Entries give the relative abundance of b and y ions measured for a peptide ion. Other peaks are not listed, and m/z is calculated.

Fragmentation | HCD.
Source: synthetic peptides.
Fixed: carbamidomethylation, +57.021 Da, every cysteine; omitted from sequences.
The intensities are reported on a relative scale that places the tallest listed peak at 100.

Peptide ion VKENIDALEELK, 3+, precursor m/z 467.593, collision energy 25
147.113,9 y1;
228.171,8 b2;
236.132,1 b4++;
259.645,1 y4++;
260.197,19 y2;
292.674,4 b5++;
316.187,19 y5++;
350.187,45 b6++;
351.705,7 y6++;
357.213,1 b3;
385.706,9 b7++;
389.239,12 y3;
409.219,5 y7++;
442.248,1 b8++;
465.761,1 y8++;
471.256,27 b4;
518.282,100 y4;
571.290,1 b10++;
584.340,15 b5;
587.304,2 y10++;
631.366,61 y5;
651.351,27 y11++;
699.367,21 b6;
702.403,74 y6;
770.404,39 b7;
817.430,53 y7;
883.488,3 b8;
930.514,1 y8;
1012.531,1 b9;
1141.573,1 b10

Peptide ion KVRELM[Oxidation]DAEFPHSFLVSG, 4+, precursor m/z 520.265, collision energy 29
163.071,100 y2;
387.221,2 b6++;
444.734,6 b7++;
480.253,5 b8++;
490.578,18 b12+++;
519.589,60 b13+++;
544.774,7 b9++;
560.277,3 y10++;
568.612,78 b14+++;
606.307,78 b15+++;
618.308,10 b10++;
639.329,5 b16+++;
666.834,4 b11++;
735.364,9 b12++;
778.880,8 b13++;
852.414,22 b14++;
908.956,45 b15++;
958.490,3 b16++;
1088.541,3 b9;
1235.609,2 b10

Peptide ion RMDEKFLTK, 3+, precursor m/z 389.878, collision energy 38
147.113,40 y1;
248.160,46 y2;
288.149,14 b2;
361.245,11 y3;
403.176,100 b3;
508.313,10 y4;
532.218,29 b4;
660.313,16 b5;
807.382,4 b6

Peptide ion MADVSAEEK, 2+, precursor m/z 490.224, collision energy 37
147.113,34 y1;
203.085,59 b2;
276.155,66 y2;
318.112,66 b3;
389.185,10 y7++;
405.198,34 y3;
476.235,45 y4;
563.267,100 y5;
662.336,58 y6;
777.362,81 y7;
848.400,77 y8

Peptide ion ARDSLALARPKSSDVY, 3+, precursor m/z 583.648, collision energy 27
182.081,32 y1;
228.146,1 b2;
281.150,9 y2;
307.666,1 b6++;
343.172,2 b3;
364.208,1 b7++;
430.204,1 b4;
477.778,20 b9++;
543.289,7 b5;
568.309,11 y10++;
590.352,11 b11++;
614.326,20 b6;
633.867,4 b12++;
677.383,13 b13++;
727.410,4 b7;
734.897,100 b14++;
761.399,2 y14++;
784.431,52 b15++;
795.388,3 y7;
954.548,2 b9

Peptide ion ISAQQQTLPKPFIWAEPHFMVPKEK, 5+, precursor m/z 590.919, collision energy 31
147.113,46 y1;
201.123,51 b2;
251.155,13 y4++;
272.160,7 b3;
276.155,19 y2;
400.219,16 b4;
500.255,7 y12+++;
501.303,72 y4;
508.273,24 y8++;
528.278,14 b5;
556.800,100 y9++;
600.372,13 y5;
619.324,22 y15+++;
621.321,6 y10++;
656.336,16 b6;
656.840,39 y11++;
670.372,8 b12++;
694.373,27 y17+++;
731.412,20 y6;
732.068,9 y18+++;
749.879,55 y12++;
757.384,14 b7;
765.750,12 y19+++;
806.421,21 y13++;
808.436,6 y20+++;
855.472,7 b15++;
870.468,13 b8;
878.480,30 y7;
879.955,5 y14++;
928.482,74 y15++;
935.491,8 b24+++;
1015.539,6 y8;
1041.056,12 y17++;
1112.592,25 y9;
1241.635,8 y10;
1312.672,7 y11;
1498.751,7 y12

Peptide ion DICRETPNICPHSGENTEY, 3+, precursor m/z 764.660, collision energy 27
182.081,100 y1;
229.118,9 b2;
311.124,8 y2;
412.171,4 y3;
493.722,8 b8++;
550.264,16 b9++;
674.293,8 b5;
747.335,24 b12++;
775.340,39 b6;
790.851,9 b13++;
819.362,8 b14++;
883.883,25 b15++;
940.904,51 b16++;
986.436,22 b8;
991.428,37 b17++;
1033.422,12 y9;
1055.949,84 b18++;
1099.520,21 b9;
1193.453,4 y10;
1259.551,14 b10

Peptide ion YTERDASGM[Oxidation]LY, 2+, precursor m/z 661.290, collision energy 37
182.081,24 y1;
265.118,4 b2;
295.165,15 y2;
412.183,1 b7++;
440.693,4 b8++;
442.201,1 y3;
514.211,1 b9++;
550.262,6 b4;
665.289,13 b5;
736.326,7 b6;
823.358,8 b7;
880.380,100 b8;
1027.415,35 b9;
1057.462,1 y9;
1140.499,1 b10

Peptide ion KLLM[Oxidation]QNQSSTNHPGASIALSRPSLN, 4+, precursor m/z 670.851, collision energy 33
133.061,97 y1;
242.186,8 b2;
246.145,8 y2;
337.185,3 y6++;
355.270,16 b3;
372.707,10 b6++;
393.727,5 y7++;
429.246,2 y8++;
430.230,19 y4;
436.737,8 b7++;
480.253,5 b8++;
502.306,7 b4;
586.331,15 y5;
630.364,7 b5;
641.859,2 y13++;
673.363,100 y6;
699.843,18 b12++;
710.389,2 y14++;
744.407,8 b6;
751.059,6 b21+++;
776.880,4 b14++;
783.409,2 b22+++;
786.447,61 y7;
812.399,28 b15++;
812.420,28 b23+++;
817.934,4 y16++;
850.115,8 b24+++;
851.434,4 y24+++;
855.915,46 b16++;
857.484,41 y8;
861.450,9 y17++;
872.466,7 b7;
904.966,15 y18++;
912.457,13 b17++;
947.976,20 b18++;
1261.620,4 b11;
1282.711,5 y13;
1398.679,3 b12

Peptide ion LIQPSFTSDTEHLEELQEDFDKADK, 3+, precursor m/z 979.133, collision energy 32
147.113,17 y1;
227.175,100 b2;
262.140,13 y2;
333.177,39 y3;
355.234,64 b3;
461.272,69 y4;
576.299,17 y5;
604.793,5 y10++;
723.367,48 y6;
838.394,30 y7;
858.907,7 y14++;
967.437,32 y8;
973.953,6 y16++;
1074.982,19 y18++;
1095.495,21 y9;
1125.506,39 y19++;
1199.040,12 y20++;
1208.579,24 y10;
1242.556,13 y21++;
1291.083,78 y22++;
1337.622,24 y11;
1337.630,24 b23++;
1466.665,29 y12;
1579.749,18 y13;
1716.807,7 y14

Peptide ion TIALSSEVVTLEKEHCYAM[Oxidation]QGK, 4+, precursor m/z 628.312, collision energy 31
147.113,16 y1;
215.139,100 b2;
286.176,36 b3;
332.193,8 y3;
479.228,10 y4;
505.713,8 y8++;
537.582,9 y13+++;
603.627,14 y15+++;
634.282,7 y10++;
675.652,10 y17+++;
698.803,15 y11++;
704.663,47 y18+++;
742.357,19 y19+++;
755.345,25 y12++;
766.036,30 y20+++;
801.435,11 b8;
805.869,75 y13++;
855.403,81 y14++;
904.937,52 y15++;
969.458,22 y16++;
980.988,13 b17++;
1012.974,36 y17++;
1056.490,100 y18++

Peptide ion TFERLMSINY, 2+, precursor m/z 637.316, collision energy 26
182.081,95 y1;
249.123,14 b2;
296.124,62 y2;
546.779,21 b9++;
778.392,57 b6;
865.424,34 b7;
978.508,100 b8;
1025.508,14 y8;
1092.551,40 b9